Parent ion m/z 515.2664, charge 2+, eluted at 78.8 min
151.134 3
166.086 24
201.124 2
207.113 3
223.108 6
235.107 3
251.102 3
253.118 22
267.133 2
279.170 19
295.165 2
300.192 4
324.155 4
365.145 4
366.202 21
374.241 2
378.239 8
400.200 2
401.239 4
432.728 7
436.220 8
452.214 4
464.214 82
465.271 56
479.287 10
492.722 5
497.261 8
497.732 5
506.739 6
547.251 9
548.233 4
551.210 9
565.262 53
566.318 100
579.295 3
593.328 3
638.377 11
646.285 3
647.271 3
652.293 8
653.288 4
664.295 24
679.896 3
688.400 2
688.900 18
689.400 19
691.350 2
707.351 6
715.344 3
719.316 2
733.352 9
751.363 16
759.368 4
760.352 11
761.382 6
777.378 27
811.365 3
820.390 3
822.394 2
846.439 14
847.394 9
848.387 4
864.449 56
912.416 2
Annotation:
ion	m/z
y1	166.086
y2	279.170
y3	378.239
y4	465.271
y5	566.318
b2	251.102
b3	365.145
b4	464.214
b5	565.262
b6	652.293
b7	751.363
b8	864.449
b5-H2O	547.251
b5-NH3	548.233
b7-H2O	733.352
b8-H2O	846.439
a2	223.108
a4	436.220
int(VT)	201.124
int(SVL)	300.192
int(TSVL)	401.239
Candidate sequences:
- SYNVTSVLF [99%]
Modifications: none | Elemental formula: C48H72N10O15 | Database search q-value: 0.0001
Probably co-isolated: SFDNSLFTV [z=2] - b2 235.107, y3 366.202, y4 479.287, b5 551.210, b6 664.295, b7 811.365, b8 912.416

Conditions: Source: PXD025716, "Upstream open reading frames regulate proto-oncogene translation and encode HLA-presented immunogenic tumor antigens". Species sampled: Homo sapiens. Sample conditions: material: CD34-enriched hematopoietic progenitor cells from mobilized blood; clinical group: benign (no hematological malignancy); extract: HLA class I peptides (W6/32 immunoaffinity); method: nano-LC-MS/MS, Orbitrap Fusion Lumos, CID, positive. A protease was not used on the sample before the peptides were measured. Fragmentation used: CID.